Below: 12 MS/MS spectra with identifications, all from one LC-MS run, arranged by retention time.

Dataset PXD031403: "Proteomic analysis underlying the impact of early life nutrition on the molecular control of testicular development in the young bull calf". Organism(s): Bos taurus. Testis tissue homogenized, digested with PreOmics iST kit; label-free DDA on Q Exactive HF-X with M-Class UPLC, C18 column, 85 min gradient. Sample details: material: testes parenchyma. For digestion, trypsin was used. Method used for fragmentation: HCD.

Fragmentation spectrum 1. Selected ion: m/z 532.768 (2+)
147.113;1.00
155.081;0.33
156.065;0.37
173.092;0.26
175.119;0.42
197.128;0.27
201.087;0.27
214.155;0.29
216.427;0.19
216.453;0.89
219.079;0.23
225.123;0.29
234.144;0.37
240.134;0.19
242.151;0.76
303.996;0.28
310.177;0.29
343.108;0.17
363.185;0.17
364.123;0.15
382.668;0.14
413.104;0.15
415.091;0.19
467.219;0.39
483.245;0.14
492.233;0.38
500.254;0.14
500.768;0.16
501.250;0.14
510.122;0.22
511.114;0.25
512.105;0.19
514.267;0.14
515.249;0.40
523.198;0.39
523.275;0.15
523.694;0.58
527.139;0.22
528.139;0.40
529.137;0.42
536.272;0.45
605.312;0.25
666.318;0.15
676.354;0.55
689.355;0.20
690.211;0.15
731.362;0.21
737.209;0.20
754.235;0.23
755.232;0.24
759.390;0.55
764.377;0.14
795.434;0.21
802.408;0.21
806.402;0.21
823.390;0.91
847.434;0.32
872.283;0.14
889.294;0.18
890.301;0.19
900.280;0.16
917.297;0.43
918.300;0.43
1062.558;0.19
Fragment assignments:
  147.11 y1
  214.16 a2
  225.12 b2-NH3
  234.14 y2
  242.15 b2
  363.19 y3
  467.22 y8-H2O 2+
  492.23 y4
  500.77 parent-CH4SO 2+
  605.31 y5
  676.35 y6
  759.39 y7-CH4SO
  823.39 y7
Proposed peptides:
1. LQM[+15.9949]AIEESK | 0.99
Modifications: oxidation on M3
Calculated mass: 1063.5220 Da
Explained intensity: 32%
From protein: Epsin 1 (EPN1, F1N579)
Location: 240-248
Protein's organism: Bos taurus

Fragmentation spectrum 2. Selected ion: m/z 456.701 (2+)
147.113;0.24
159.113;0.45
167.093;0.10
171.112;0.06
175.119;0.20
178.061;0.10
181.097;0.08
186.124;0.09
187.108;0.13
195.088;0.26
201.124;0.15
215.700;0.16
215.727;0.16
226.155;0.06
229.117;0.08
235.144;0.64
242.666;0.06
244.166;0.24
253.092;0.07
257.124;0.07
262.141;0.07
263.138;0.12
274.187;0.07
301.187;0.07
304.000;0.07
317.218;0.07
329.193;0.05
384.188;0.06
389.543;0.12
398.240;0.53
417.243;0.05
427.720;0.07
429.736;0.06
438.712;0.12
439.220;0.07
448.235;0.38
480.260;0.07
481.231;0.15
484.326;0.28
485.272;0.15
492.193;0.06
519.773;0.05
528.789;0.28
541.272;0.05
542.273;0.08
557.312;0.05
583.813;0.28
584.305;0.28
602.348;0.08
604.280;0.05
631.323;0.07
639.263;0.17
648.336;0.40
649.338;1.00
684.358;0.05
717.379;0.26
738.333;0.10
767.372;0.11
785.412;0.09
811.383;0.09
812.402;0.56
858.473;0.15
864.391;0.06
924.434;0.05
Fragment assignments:
  147.11 y1
  262.14 y2
  492.19 y4
  639.26 y5
  738.33 y6
Proposed peptides:
1. SSVFDDDK | 0.90
Modifications: none
Calculated mass: 911.3872 Da
Explained intensity: 6%
From protein: A-kinase anchoring protein 9 (AKAP9, A0A3Q1MK49)
Location: 1068-1075
Protein's organism: Bos taurus
Likely also present: VYYSPGPK (2+, m/z 455.74): y2 244.17, b2 263.14, y3 301.19, y4 398.24, y5 485.27, y6 648.34

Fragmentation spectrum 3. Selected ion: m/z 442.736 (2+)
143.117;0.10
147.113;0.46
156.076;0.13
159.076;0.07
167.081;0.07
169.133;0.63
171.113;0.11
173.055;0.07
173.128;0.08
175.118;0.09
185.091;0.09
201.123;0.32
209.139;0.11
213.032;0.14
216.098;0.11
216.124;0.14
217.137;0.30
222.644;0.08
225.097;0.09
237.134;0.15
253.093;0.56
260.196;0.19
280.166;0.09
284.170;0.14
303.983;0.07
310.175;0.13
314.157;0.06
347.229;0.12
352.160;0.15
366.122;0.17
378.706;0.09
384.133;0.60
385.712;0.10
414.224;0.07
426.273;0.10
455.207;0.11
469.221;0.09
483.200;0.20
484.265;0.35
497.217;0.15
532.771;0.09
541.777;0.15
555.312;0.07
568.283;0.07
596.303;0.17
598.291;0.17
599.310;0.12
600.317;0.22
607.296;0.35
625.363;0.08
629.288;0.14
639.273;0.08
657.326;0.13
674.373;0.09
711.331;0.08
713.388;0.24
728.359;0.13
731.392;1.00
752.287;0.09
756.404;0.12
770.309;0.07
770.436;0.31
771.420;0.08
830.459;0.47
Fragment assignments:
  147.11 y1
  260.20 y2
  378.71 y6 2+
  414.22 y7 2+
  625.36 y5
  756.40 y6
Proposed peptides:
1. GAMDHLLK | 0.90
Modifications: none
Calculated mass: 883.4586 Da
Explained intensity: 9%
From protein: Prostaglandin reductase-3 (PTGR3, Q24K16)
Location: 314-321
Protein's organism: Bos taurus

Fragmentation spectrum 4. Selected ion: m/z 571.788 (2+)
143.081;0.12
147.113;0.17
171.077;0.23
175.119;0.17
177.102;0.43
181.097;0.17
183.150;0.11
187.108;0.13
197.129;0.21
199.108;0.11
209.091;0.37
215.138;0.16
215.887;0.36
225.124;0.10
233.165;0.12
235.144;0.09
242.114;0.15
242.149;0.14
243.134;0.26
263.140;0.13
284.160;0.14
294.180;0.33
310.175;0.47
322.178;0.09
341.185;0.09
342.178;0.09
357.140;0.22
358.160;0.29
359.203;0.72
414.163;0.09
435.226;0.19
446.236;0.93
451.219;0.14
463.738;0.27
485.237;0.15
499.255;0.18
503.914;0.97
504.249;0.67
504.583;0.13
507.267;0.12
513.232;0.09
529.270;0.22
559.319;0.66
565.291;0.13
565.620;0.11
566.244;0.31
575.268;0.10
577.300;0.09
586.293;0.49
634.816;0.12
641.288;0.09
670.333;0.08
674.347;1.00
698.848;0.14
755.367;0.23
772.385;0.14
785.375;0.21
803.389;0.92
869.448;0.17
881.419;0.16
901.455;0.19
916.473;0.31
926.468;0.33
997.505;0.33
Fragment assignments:
  175.12 y1
  199.11 a2
  209.09 b2-H2O
  322.18 b3-H2O
  342.18 y3-NH3
  358.16 IED internal
  359.20 y3
  446.24 y4
  451.22 b4-H2O
  507.27 y9 2+
  559.32 y5
  566.24 b5-H2O
  674.35 y6
  785.38 y7-H2O
  803.39 y7
  881.42 b8
  916.47 y8
Proposed peptides:
1. EPIEDLSPSR | 0.99
Modifications: none
Calculated mass: 1141.5615 Da
Explained intensity: 40%
From protein: Endoplasmic reticulum transmembrane helix translocase (ATP13A1, F1MYA8)
Location: 357-366
Protein's organism: Bos taurus

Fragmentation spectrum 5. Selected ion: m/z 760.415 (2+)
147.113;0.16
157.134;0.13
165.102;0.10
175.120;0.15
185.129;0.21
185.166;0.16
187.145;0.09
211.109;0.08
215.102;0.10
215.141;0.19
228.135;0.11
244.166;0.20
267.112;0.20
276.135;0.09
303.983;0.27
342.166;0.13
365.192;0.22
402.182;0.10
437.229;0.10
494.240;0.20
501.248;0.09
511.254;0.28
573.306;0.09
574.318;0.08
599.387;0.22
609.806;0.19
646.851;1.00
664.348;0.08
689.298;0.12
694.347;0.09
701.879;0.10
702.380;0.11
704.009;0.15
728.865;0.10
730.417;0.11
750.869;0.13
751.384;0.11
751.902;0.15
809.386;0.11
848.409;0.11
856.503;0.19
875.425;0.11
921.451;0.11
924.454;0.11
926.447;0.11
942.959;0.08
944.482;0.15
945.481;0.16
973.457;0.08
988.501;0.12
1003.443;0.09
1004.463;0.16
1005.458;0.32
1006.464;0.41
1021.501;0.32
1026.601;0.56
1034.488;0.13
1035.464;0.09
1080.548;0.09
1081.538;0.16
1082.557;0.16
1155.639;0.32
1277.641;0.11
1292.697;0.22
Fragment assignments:
  175.12 y1
  211.11 b2-NH3
  228.14 b2
  365.19 b3
  494.24 b4
  501.25 b9-NH3 2+
  599.39 y5
  646.85 y11 2+
  664.35 b6
  701.88 y12-H2O 2+
  702.38 y12-NH3 2+
  751.90 parent-NH3 2+
  856.50 y7
  921.45 b8
  1026.60 y9
  1155.64 y10
  1292.70 y11
Proposed peptides:
1. VQHEGLQEPLTLR | 0.99
Modifications: none
Calculated mass: 1518.8154 Da
Explained intensity: 36%

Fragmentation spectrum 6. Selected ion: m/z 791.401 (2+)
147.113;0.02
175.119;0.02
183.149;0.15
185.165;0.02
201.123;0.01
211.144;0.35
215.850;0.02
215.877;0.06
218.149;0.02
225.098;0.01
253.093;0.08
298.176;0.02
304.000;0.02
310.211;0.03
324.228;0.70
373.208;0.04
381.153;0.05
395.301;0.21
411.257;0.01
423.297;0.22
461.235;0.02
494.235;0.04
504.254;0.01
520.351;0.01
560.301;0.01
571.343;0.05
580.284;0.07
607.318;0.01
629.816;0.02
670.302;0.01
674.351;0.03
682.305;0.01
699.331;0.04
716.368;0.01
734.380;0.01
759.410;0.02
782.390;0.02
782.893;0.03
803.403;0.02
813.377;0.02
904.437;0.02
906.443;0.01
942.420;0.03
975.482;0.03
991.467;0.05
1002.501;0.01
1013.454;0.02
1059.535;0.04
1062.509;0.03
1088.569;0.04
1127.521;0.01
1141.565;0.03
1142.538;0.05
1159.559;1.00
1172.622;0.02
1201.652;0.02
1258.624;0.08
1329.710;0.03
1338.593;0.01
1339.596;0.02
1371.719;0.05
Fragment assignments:
  147.11 y1
  225.10 a2
  253.09 b2
  373.21 y3
  381.15 b3
  494.24 b4
  504.25 y4
  607.32 b5
  782.39 parent-H2O 2+
  782.89 parent-NH3 2+
  975.48 y8
  1088.57 y9
  1201.65 y10
  1329.71 y11
Proposed peptides:
1. DHQIITIQEMPEK | 0.90
Modifications: none
Calculated mass: 1580.7868 Da
Explained intensity: 11%
From protein: DNA replication licensing factor MCM3 (MCM3, A4FUD9)
Location: 195-207
Protein's organism: Bos taurus

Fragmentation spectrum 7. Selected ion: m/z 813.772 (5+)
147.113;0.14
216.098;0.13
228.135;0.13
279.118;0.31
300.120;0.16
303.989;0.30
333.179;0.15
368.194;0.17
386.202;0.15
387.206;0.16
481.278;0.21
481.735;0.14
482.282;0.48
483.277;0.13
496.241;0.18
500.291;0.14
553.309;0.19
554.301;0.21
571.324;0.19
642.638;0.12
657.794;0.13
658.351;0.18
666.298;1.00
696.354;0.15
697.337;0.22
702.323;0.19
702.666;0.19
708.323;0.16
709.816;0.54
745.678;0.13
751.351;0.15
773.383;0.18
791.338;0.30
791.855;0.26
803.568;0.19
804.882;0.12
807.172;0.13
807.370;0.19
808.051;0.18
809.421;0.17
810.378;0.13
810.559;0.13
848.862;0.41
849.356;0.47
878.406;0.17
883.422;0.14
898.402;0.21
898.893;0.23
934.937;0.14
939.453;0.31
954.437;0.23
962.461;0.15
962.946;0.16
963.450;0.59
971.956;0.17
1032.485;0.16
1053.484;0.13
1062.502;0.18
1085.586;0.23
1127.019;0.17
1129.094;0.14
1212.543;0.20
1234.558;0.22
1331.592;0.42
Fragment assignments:
  147.11 y1
  216.10 b2
  228.14 VGA internal
  300.12 SPD internal
  553.31 y5-H2O
  554.30 y5-NH3
  571.32 y5
  657.79 y12-NH3 2+
  658.35 y6
  666.30 y12 2+
  708.32 y19 3+
  709.82 y13 2+
  773.38 y7
  791.34 y14 2+
  810.38 parent-NH3 5+
  848.86 y15 2+
  883.42 y8-H2O
  898.40 y16 2+
  934.94 b18-NH3 2+
  962.95 b19-H2O 2+
  963.45 b19-NH3 2+
  971.96 b19 2+
  1032.49 y9
  1062.50 b21-NH3 2+
  1127.02 b22-NH3 2+
  1234.56 y11
  1331.59 y12
Proposed peptides:
1. QSPDHPTVGAGMLHITENGPTEVDYSPSDMQDSSLSHK | 0.90
Modifications: none
Calculated mass: 4063.8164 Da
Explained intensity: 48%
From protein: Microtubule associated protein 1B (MAP1B, A0A3Q1MTY6)
Location: 1660-1697
Protein's organism: Bos taurus

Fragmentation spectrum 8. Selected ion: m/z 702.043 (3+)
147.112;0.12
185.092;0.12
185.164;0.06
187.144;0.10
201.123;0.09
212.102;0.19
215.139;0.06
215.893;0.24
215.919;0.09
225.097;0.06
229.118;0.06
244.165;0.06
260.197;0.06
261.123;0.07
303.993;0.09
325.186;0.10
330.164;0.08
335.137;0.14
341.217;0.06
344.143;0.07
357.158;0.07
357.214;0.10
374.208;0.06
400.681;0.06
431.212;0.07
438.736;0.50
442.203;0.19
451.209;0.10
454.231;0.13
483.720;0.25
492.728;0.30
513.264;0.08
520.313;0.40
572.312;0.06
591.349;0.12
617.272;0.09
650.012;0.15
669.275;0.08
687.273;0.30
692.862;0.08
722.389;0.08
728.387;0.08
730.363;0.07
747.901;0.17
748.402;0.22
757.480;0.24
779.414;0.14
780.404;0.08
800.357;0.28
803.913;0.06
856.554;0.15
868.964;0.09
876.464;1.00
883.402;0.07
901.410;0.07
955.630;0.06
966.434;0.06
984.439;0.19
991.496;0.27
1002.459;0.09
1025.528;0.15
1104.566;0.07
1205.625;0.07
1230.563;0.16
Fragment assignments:
  357.21 y3
  513.26 y10 2+
  650.01 y18 3+
  728.39 y7
  747.90 y14 2+
  748.40 y14 2+ isotope
  803.91 y15-NH3 2+
  868.96 y16 2+
  1025.53 y10
Proposed peptides:
1. GVPNLEPIKMPEAGEGKPQI | 0.90
Modifications: none
Calculated mass: 2103.1034 Da
Explained intensity: 12%
From protein: GAGE domain-containing protein (LOC100848555, A0A3Q1MN52)
Location: 91-110
Protein's organism: Bos taurus
Likely also present: HSVESM[+15.9949]ITTLDPGMAPYIK (3+, m/z 702.68): y1 147.11, b2 225.10, y2 260.20, y4 520.31, y5 591.35, b6 687.27, y6 722.39, y7 779.41, b7 800.36, y8 876.46, b8 901.41, b9 1002.46, y10 1104.57, y11 1205.63, b11 1230.56

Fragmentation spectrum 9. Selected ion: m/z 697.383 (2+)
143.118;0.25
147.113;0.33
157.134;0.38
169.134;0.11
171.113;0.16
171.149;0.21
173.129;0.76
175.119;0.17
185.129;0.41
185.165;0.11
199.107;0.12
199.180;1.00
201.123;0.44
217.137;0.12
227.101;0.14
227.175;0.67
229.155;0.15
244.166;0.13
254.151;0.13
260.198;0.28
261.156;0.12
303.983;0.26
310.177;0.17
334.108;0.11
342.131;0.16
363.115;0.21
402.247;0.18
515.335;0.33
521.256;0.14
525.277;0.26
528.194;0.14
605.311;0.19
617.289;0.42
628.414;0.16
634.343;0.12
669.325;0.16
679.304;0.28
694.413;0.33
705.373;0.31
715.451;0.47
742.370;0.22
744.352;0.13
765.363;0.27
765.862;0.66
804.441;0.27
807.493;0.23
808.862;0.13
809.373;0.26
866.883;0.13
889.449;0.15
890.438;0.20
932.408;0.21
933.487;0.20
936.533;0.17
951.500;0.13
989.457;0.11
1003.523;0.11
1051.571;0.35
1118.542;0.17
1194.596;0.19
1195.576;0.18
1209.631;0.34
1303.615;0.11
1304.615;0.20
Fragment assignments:
  147.11 y1
  157.13 a2
  185.13 b2
  244.17 a3
  254.15 b3-H2O
  310.18 y2
  605.31 y11 2+
  694.41 y6
  807.49 y7
  936.53 y8
  1051.57 y9
  1209.63 y11
Proposed peptides:
1. LASADEIGTLIYK | 0.99
Modifications: none
Calculated mass: 1392.7500 Da
Explained intensity: 20%
From protein: Bromodomain PHD finger transcription factor (BPTF, F1N3U7)
Location: 1352-1364
Protein's organism: Bos taurus

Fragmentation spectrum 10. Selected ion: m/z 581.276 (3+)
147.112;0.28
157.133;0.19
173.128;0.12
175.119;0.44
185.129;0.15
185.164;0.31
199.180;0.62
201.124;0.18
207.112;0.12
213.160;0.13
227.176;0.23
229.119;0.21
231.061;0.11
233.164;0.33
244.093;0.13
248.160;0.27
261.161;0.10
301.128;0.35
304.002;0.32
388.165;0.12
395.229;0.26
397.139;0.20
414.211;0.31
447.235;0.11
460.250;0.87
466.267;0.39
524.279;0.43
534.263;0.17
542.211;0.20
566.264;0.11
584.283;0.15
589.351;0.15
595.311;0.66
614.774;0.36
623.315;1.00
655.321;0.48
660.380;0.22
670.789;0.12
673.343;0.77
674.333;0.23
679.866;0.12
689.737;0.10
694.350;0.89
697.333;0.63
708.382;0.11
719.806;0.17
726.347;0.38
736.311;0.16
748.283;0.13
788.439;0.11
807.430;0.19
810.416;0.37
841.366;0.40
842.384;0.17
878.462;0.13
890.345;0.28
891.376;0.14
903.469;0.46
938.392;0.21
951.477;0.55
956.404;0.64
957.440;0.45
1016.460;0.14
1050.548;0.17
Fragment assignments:
  147.11 y1
  248.16 y2
  301.13 b2
  395.23 y3
  414.21 b3
  466.27 y4
  584.28 b5-H2O
  595.31 y5
  655.32 b6-H2O
  726.35 y6
  841.37 y7
  938.39 y8-H2O
  956.40 y8
  1016.46 b9
Proposed peptides:
1. YHISTAIDDMEAFTK | 0.99
Modifications: none
Calculated mass: 1740.8029 Da
Explained intensity: 26%
From protein: Deoxynucleoside triphosphate triphosphohydrolase SAMHD1 (SAMHD1, Q0VCA5)
Location: 396-410
Protein's organism: Bos taurus

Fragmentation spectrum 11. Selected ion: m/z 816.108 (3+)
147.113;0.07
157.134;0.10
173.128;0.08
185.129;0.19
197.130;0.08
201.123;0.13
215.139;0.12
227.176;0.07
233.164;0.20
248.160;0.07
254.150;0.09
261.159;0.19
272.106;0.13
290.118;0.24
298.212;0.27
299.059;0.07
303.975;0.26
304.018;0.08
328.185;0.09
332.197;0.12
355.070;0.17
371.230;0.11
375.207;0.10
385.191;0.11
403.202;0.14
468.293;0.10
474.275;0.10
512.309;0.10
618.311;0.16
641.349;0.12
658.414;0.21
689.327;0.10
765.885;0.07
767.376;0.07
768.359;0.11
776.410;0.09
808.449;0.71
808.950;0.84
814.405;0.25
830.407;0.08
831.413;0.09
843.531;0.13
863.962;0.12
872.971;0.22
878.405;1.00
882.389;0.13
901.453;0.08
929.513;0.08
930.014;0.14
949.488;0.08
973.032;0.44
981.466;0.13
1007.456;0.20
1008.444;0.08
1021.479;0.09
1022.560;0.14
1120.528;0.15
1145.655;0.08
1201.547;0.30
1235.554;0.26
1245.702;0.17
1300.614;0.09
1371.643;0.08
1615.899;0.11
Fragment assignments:
  147.11 y1
  248.16 y2
  272.11 b3-H2O
  290.12 b3
  371.23 GTLV internal
  375.21 a4
  385.19 b4-H2O
  403.20 b4
  658.41 y6
  808.45 y16 2+
  808.95 y16 2+ isotope
  843.53 y8
  863.96 y17-H2O 2+
  872.97 y17 2+
  929.51 y18 2+
  930.01 y18 2+ isotope
  973.03 y19 2+
  1022.56 y20 2+
  1245.70 y12
  1615.90 y16
Proposed peptides:
1. MGTLVSLEPSSVTSDVGKPVLTTK | 0.90
Modifications: none
Calculated mass: 2445.3036 Da
Explained intensity: 39%
From protein: Proteasome assembly chaperone 3 (PSMG3, Q2NKS3)
Location: 42-65
Protein's organism: Bos taurus
Likely also present: AILVDLEPGTM[+15.9949]DSVR (2+, m/z 816.42): b2 185.13, b3 298.21, b5 512.31, y8 878.41, y10 1120.53, y11 1235.55

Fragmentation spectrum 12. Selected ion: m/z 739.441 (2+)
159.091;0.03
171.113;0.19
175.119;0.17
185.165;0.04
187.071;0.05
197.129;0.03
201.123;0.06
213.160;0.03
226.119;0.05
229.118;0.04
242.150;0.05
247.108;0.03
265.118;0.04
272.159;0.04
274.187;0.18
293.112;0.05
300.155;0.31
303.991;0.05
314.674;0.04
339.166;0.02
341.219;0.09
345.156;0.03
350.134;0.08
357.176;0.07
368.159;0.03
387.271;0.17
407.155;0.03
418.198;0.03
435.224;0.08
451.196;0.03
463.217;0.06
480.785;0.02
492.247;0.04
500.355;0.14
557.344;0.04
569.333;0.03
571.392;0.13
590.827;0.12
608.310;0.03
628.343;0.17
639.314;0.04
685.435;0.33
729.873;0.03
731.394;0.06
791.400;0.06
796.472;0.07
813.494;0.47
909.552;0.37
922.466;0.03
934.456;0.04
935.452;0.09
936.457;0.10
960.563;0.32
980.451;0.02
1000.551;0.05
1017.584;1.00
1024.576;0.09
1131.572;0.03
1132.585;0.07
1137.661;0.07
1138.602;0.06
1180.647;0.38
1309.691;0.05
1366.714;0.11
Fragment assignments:
  175.12 y1
  185.17 a2
  213.16 b2
  341.22 b3
  557.34 y5
  569.33 b5
  909.55 y9
  1024.58 y10
  1137.66 y11
Proposed peptides:
1. VLQLDPALAPVVSR | 0.90
Modifications: none
Calculated mass: 1476.8664 Da
Explained intensity: 14%
From protein: peptidylprolyl isomerase (AIP, Q3SZ99)
Location: 291-304
Protein's organism: Bos taurus
Likely also present: LGEYGFQNALIVR (2+, m/z 740.40): b2 171.11, y2 274.19, b3 300.16, y3 387.27, b4 463.22, y4 500.36, y5 571.39, y6 685.44, y7 813.49, y8 960.56, b9 980.45, y9 1017.58, y10 1180.65, y11 1309.69, y12 1366.71